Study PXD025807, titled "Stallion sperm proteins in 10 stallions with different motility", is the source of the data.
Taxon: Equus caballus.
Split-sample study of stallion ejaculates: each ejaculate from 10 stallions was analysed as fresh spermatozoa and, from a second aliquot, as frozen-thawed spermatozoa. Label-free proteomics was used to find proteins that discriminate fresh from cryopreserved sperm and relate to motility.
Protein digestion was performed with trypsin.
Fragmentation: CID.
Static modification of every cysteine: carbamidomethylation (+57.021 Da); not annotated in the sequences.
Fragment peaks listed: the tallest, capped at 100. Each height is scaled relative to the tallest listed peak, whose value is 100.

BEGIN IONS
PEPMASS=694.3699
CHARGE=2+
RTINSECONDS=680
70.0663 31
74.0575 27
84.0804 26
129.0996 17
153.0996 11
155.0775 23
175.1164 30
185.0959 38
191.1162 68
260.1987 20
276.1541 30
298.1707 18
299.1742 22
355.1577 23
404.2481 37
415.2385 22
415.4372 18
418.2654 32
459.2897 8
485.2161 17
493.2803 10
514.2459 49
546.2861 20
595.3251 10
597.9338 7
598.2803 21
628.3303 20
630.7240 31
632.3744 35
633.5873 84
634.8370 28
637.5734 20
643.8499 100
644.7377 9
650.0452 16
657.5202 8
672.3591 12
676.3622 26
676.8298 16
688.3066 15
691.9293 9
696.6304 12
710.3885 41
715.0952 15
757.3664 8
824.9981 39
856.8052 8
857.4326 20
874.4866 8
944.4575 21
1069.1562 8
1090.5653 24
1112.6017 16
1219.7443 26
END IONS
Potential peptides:
1) TPVTDAATGAVKEK | good, 90%
PTMs: none
Elemental formula: C59H102N16O22
Explained intensity: 31%
Backbone bonds with an ion: 7 of 13
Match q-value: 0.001
Neutral mass: 1386.725 Da
Stretches of unproven order: T4-D5, A6-T8, G9-V11, E13-K14
Peak assignments:
ion	m/z
y2	276.1541
y3	404.2481
y9	874.4866
y11	1090.5653
y12++	595.3251
y13++	643.8499
b3	298.1707
b5	514.2459
b8	757.3664
b12	1112.6017
y1-H2O	129.0996
y13-H2O++	634.8370
imm. P	70.0663
imm. K-NH3	84.0804